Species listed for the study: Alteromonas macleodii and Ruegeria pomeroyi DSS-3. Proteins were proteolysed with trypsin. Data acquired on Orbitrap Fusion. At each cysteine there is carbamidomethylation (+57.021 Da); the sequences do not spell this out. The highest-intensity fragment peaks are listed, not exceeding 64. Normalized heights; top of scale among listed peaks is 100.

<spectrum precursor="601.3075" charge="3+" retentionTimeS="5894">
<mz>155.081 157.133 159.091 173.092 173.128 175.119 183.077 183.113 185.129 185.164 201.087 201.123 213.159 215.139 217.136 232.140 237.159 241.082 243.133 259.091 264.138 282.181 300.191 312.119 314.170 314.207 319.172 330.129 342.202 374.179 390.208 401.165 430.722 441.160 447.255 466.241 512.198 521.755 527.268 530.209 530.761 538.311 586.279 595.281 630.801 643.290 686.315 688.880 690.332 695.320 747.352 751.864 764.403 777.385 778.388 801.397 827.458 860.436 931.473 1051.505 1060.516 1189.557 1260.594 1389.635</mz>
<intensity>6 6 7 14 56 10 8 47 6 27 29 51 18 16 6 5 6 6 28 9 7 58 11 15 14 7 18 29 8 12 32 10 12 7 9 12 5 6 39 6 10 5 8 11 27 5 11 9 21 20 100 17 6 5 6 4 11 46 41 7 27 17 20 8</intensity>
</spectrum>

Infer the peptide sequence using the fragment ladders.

The 3+ precursor ion, m/z 601.3075, has neutral mass 1800.901 Da.

Here is the y series, read from the C-terminus and starting from water plus a proton (19.018):
y1 175.119: +156.101 = R
y2 232.140: +57.021 = G
y3 319.172: +87.032 = S
y4 390.208: +71.036 = A
y5 527.268: +137.060 = H
y6 690.332: +163.064 = Y
y7 747.352: +57.020 = G
y8 860.436: +113.084 = L/I
y9 931.473: +71.037 = A
y10 1060.516: +129.043 = E
y11 1189.557: +129.041 = E
y12 1260.594: +71.037 = A
y13 1389.635: +129.041 = E
Subtract the last y ion from the whole peptide (MH+): 412.27 = residues not identified by this step

b fragments, read from the N-terminus, starting with one proton (1.007):
b2 201.123: +200.116 = perhaps L/I + S, or T + V (order unknown)
b3 300.191: +99.068 = V

The complement of y 1389.635 lies 113.09 from b 300.191: L/I

Combined: <gap 200.116>VLEAEEALGYHASGR. These steps give only the mass of each gap. Read L as L or I.

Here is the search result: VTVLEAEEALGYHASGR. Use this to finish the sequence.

VT weighs 200.116, for the gap of 200.116.
The whole peptide comes to 1800.901 Da, against 1800.901 measured.

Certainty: 99%
Peak identities:
* 157.133 = internal AL-CO
* 173.092 = internal EA-CO
* 173.128 = a2
* 175.119 = y1
* 183.077 = internal EA-H2O
* 183.113 = b2-H2O
* 185.129 = internal AL
* 185.164 = internal VL-CO
* 201.087 = internal EA
* 201.123 = b2
* 213.159 = internal VL
* 215.139 = internal LE-CO
* 232.140 = y2
* 241.082 = internal EE-H2O
* 243.133 = internal LE
* 259.091 = internal EE
* 264.138 = y5(2+)
* 282.181 = b3-H2O
* 300.191 = b3
* 312.119 = internal EAE-H2O
* 314.170 = internal LEA
* 314.207 = internal TVL
* 319.172 = y3
* 330.129 = internal EAE
* 342.202 = internal VLE
* 374.179 = y7(2+)
* 390.208 = y4
* 401.165 = internal AEEA
* 430.722 = y8(2+)
* 466.241 = y9(2+)
* 521.755 = y10-H2O(2+)
* 527.268 = y5
* 530.761 = y10(2+)
* 586.279 = y11-H2O(2+)
* 595.281 = y11(2+)
* 630.801 = y12(2+)
* 686.315 = y13-H2O(2+)
* 690.332 = y6
* 695.320 = y13(2+)
* 747.352 = y7
* 751.864 = y14(2+)
* 801.397 = y15(2+)
* 860.436 = y8
* 931.473 = y9
* 1060.516 = y10
* 1189.557 = y11
* 1260.594 = y12
* 1389.635 = y13